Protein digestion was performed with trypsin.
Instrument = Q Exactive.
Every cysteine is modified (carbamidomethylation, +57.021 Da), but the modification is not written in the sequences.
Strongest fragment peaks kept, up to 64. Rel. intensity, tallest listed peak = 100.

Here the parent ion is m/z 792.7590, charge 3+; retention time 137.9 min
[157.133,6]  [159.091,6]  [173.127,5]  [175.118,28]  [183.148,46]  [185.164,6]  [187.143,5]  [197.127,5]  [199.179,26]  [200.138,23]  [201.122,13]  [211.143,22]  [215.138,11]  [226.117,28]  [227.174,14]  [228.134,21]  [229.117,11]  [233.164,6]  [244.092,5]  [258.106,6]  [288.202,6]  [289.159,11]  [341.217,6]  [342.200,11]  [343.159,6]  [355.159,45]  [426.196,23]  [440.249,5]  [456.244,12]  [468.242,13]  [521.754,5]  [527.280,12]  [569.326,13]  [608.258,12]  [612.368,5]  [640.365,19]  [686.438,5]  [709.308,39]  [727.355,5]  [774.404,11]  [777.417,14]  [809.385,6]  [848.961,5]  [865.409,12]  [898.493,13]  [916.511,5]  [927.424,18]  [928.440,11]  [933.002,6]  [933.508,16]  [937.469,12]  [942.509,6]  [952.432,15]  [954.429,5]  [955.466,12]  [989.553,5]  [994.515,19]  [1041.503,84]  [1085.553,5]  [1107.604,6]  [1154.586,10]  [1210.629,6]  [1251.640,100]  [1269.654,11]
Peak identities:
175.118 y_1
289.159 y_2
809.385 y_6
1269.654 y_10
227.174 b_2
342.200 b_3
569.326 b_6
640.365 b_7
994.515 b_10
1107.604 b_11
848.961 b_16^2
928.440 y_7-H2O
1041.503 y_8-H2O
1154.586 y_9-H2O
1251.640 y_10-H2O
199.179 a_2
612.368 a_7
228.134 AGV internal
244.092 DAG internal
343.159 DAGV internal
355.159 PQE internal
426.196 APQE internal
468.242 PQEI internal
Top candidate: LLDAGVAPQEIPLP(ox)HEFLMNR
Conf.: 0.15
Other candidates: LLDAGVAPQEIP(ox)LPHEFLMNR (0.15); LLDAGVAPQEIPLPH(ox)EFLMNR (0.10); LLDAGVAPQEIPLPHEFLM(ox)NR (0.10)
Observed mass: 2375.255 Da